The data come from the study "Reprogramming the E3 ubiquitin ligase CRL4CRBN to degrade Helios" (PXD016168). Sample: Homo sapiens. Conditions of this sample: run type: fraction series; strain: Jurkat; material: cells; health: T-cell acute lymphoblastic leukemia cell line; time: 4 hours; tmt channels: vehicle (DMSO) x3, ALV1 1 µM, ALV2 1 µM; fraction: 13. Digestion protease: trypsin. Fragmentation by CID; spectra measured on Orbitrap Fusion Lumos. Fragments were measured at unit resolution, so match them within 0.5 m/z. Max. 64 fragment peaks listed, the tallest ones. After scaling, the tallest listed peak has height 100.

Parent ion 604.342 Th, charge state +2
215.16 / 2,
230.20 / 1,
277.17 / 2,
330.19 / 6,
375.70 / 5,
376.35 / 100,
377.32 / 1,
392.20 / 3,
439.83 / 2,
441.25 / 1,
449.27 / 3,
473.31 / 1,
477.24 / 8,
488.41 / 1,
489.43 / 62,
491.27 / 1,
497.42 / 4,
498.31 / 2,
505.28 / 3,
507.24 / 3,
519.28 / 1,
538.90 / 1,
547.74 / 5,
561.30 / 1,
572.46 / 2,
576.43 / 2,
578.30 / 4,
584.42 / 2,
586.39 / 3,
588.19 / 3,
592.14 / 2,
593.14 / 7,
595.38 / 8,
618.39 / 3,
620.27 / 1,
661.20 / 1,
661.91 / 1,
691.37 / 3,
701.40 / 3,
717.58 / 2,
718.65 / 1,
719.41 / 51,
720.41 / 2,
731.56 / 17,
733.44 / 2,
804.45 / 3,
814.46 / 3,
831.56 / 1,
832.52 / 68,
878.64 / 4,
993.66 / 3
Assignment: DVDFELIK(tmt), 98%
Modified residues: a TMT 6/10/11-plex tag on K8 | Chemical formula: C53[13C]4H91N10[15N]O17 | Explained intensity: 84% | Measured neutral mass: 1206.669 Da
Labelled peaks: 330.19 is b3, 376.35 is y1, 377.32 is y1 iso1, 439.83 is y5^2, 449.27 is a4, 477.24 is b4, 489.43 is y2, 497.42 is y6^2, 578.30 is a5, 595.38 is p-H2O^2, 691.37 is a6, 701.40 is b6-H2O, 719.41 is b6, 720.41 is b6 iso1, 731.56 is y4, 804.45 is a7, 814.46 is b7-H2O, 832.52 is b7, 878.64 is y5, 993.66 is y6